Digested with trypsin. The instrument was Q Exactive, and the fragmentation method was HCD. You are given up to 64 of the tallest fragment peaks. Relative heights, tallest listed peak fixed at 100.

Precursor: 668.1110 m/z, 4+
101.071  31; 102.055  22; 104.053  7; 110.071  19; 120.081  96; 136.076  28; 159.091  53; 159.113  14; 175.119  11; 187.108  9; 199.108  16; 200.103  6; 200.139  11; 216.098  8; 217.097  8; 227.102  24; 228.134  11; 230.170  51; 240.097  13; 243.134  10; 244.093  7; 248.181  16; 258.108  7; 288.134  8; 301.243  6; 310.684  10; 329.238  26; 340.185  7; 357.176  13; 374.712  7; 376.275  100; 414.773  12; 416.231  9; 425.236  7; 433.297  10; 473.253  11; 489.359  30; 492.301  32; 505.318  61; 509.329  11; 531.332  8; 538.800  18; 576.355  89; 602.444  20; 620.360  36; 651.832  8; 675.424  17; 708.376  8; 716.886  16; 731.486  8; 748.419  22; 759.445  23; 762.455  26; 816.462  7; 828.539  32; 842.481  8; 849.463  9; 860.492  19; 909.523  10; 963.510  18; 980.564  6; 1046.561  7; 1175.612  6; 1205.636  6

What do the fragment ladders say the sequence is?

Given a precursor m/z of 668.1110 and a charge of 4+, the neutral mass equals 2668.415 Da.

The y series goes from the C-terminus, and its starting value is water plus a proton (19.018):
y1 376.275: +357.257 = K(+229.16)
y2 505.318: +129.043 = E
y3 576.355: +71.037 = A
y4 675.424: +99.069 = V
y5 762.455: +87.031 = S
y6 909.523: +147.068 = F
y7 980.564: +71.041 = A
Last y ion to whole peptide (MH+): 1688.86 = a gap (residues unknown)

b ions read from the N-terminal end; the starting point is a proton (1.007):
b1 329.238: +328.231 = V with the terminal +229.16
b2 492.301: +163.063 = Y
b3 620.360: +128.059 = Q
b4 748.419: +128.059 = Q
b5 849.463: +101.044 = T
b6 963.510: +114.047 = N
b8 1205.636: +242.126 = a gap that may be E + L/I (this step gives no order)

Between the cleavages of b 1205.636 and y 980.564, by the precursor mass: 484.23 = a gap (residues unknown)

That gives [+229.1629]-VYQQTN<gap 242.126><gap 484.23>AFSVAEK[+229.1629]; these steps do not settle the rest.

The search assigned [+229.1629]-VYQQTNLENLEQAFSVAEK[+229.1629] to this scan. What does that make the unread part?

242.126 = LE (calculated 242.127)
484.23 = NLEQ (calculated 484.228)
Calculated mass 2668.411 Da; observed 2668.415 Da.

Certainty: 99%
Annotated peaks: 101.071 -> Imm-Q, 102.055 -> Imm-E, 120.081 -> Imm-F, 136.076 -> Imm-Y, 159.113 -> int SV-CO, 187.108 -> int SV, 200.103 -> int QA, 200.139 -> int NL-CO, 216.098 -> int TN, 228.134 -> int NL, 230.170 -> whole tag, 240.097 -> int EQ-H2O, 243.134 -> int LE, 244.093 -> int EN, 258.108 -> int EQ, 301.243 -> a1, 329.238 -> b1, 357.176 -> int NLE, 376.275 -> y1, 492.301 -> b2, 505.318 -> y2, 576.355 -> y3, 620.360 -> b3, 675.424 -> y4, 748.419 -> b4, 762.455 -> y5, 849.463 -> b5, 909.523 -> y6, 963.510 -> b6, 980.564 -> y7, 1205.636 -> b8